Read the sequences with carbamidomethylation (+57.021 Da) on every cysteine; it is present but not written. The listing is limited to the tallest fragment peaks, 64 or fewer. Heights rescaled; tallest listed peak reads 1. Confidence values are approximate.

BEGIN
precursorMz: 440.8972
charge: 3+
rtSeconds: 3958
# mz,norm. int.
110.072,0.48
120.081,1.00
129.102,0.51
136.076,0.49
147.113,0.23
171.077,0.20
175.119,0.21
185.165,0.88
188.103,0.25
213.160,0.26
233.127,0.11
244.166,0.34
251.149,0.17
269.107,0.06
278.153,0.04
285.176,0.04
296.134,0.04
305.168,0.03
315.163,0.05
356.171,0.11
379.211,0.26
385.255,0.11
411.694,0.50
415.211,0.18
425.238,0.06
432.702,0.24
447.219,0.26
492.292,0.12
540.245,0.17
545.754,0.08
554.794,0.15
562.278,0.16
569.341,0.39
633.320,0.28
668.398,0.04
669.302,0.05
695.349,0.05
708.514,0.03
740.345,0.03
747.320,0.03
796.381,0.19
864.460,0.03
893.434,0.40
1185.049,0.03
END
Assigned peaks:
147.113 y1 +K
278.153 y2 +M
415.211 y3 +H
562.278 y4 +F
633.320 y5 +A
796.381 y6 +Y
893.434 y7 +P
447.219 y7++
213.160 b2 +IV
129.102 y1-H2O
185.165 a2
269.107 int(HM)
356.171 int(AFH)
110.072 H immonium
120.081 F immonium
136.076 Y immonium
Possible identities:
1. IVNTPYAFHMK (prob. 99%)
Elemental formula: C62H93N15O15S
Calculated mass: 1319.6696 Da
Error: +0.1 ppm
Intensity explained: 59%
Backbone bonds with an ion: 8 of 10
Protein: Transmembrane 9 superfamily member (CELE_ZK858.6, B3WFW5)
Species: Caenorhabditis elegans

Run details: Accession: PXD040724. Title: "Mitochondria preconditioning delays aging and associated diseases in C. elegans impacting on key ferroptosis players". Material from Caenorhabditis elegans was analysed. The sample: material: whole worms; extract: tryptic digest of worm lysate. Proteolysis was carried out with trypsin. The data come from Q Exactive.